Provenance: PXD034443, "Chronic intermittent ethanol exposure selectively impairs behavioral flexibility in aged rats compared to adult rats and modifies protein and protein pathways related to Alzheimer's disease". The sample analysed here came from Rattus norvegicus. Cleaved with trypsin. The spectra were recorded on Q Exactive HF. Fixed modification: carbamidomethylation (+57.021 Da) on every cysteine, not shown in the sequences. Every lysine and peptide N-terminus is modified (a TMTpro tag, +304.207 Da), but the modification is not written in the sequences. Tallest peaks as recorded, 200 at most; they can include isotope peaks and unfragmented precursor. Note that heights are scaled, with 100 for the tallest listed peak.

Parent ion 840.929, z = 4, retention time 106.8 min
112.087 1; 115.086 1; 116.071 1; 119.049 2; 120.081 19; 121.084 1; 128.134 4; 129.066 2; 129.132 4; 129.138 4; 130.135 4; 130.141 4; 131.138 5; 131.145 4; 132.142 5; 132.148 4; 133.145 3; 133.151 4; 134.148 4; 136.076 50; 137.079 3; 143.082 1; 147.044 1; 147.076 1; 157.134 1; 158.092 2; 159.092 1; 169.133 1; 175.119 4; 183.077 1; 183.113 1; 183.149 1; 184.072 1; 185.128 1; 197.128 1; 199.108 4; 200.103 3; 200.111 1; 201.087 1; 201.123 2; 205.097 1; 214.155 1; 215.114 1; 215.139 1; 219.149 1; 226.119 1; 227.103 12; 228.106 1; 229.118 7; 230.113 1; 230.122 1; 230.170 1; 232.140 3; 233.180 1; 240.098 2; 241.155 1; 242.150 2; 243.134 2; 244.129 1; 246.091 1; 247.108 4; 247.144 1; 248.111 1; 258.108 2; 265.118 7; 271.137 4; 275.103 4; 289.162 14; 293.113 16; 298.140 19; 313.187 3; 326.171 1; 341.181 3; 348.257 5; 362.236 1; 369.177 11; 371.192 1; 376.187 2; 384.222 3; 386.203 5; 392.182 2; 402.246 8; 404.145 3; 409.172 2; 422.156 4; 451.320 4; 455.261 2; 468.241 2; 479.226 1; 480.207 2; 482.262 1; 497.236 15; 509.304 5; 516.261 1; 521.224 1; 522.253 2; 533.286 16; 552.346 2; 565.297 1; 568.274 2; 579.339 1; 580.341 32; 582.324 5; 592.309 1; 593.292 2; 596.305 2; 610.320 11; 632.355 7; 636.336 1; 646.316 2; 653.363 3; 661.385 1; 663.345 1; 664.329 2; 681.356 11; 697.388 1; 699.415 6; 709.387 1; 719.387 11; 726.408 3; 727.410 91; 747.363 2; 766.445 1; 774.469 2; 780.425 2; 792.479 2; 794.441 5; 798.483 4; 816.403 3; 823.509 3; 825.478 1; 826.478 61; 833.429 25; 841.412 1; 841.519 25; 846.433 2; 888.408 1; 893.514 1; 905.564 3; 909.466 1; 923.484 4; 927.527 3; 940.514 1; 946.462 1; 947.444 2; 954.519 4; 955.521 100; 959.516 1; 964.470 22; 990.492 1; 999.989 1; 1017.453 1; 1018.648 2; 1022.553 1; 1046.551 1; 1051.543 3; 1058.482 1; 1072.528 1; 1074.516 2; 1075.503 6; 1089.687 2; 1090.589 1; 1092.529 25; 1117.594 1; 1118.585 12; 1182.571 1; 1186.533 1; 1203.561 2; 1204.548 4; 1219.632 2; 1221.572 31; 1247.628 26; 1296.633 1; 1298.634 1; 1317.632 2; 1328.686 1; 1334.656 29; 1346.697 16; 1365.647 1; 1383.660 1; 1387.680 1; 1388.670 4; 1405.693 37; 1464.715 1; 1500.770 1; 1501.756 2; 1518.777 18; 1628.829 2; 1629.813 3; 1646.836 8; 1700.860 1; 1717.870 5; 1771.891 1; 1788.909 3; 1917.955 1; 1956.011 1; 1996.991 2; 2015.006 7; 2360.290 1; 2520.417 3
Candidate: GFAFVEYEVPEAAQLALEQMNSVMLGGR
Certainty: very strong
Mods: only the fixed ones; Chemical formula: C144[13C]7H235N35[15N]2O45S2; Theoretical neutral mass: 3359.6855 Da; Share of listed intensity explained: 84%; Bonds covered: 27 of 27; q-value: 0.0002; Order not shown by the fragments: none
Peak annotations: immonium R-17 (112.087) | int AA-28 (115.086) | immonium F (120.081) | immonium F isotope (121.084) | reporter ion (128.134) | reporter ion (129.132) | reporter ion (129.138) | reporter ion (130.135) | reporter ion (130.141) | reporter ion (131.138) | reporter ion (131.145) | reporter ion (132.142) | reporter ion (132.148) | reporter ion (133.145) | reporter ion (133.151) | reporter ion (134.148) | immonium Y (136.076) | immonium Y isotope (137.079) | int AA (143.082) | int LA-28 (157.134) | y1-17 (158.092) | int VP-28 (169.133) | y1 (175.119) | int EA-18 (183.077) | int LA (185.128) | int VP (197.128) | int PE-28 (199.108) | int AQ (200.103) | int PE-28 isotope (200.111) | int EA (201.087) | int VE-28 (201.123) | int QL-28 (214.155) | y2-17 (215.114) | int LE-28 (215.139) | int FV-28 (219.149) | int PE (227.103) | int PE isotope (228.106) | int VE (229.118) | int EQ-28 (230.113) | int VE isotope (230.122) | y2 (232.140) | int EQ-18 (240.098) | int QL (242.150) | int LE (243.134) | int MN (246.091) | int FV (247.144) | int EQ (258.108) | int EY-28 (265.118) | int EY-18 (275.103) | y3 (289.162) | int EY (293.113) | int PEA (298.140) | int AQL (313.187) | int EVP (326.171) | b1 (362.236) | int PEAA (369.177) | int LEQ (371.192) | int FVE (376.187) | int AAQL (384.222) | int VEY (392.182) | y4 (402.246) | int EYE-18 (404.145) | int EYE (422.156) | int PEAAQ (497.236) | b2 (509.304) | y5-17 (516.261) | int VEYE (521.224) | y5 (533.286) | a3 (552.346) | b3 (580.341) | int PEAAQL (610.320) | y6 (632.355) | a4 (699.415) | y7 (719.387) | b4 (727.410) | a5 (798.483) | y8-17 (816.403) | b5 (826.478) | y8 (833.429) | a6 (927.527) | y9-18 (946.462) | y9-17 (947.444) | b6 (955.521) | y9 (964.470) | y10-18 (1074.516) | y10-17 (1075.503) | a7 (1090.589) | y10 (1092.529) | b7 (1118.585) | y11-18 (1203.561) | y11-17 (1204.548) | a8 (1219.632) | y11 (1221.572) | b8 (1247.628) | b9-18 (1328.686) | y12 (1334.656) | b9 (1346.697) | y13-18 (1387.680) | y13-17 (1388.670) | y13 (1405.693) | y14-18 (1500.770) | y14-17 (1501.756) | y14 (1518.777) | y15-18 (1628.829) | y15-17 (1629.813) | y15 (1646.836) | y16-17 (1700.860) | y16 (1717.870) | y17-17 (1771.891) | y17 (1788.909) | y18 (1917.955) | b15 (1956.011) | y19-18 (1996.991) | y19 (2015.006)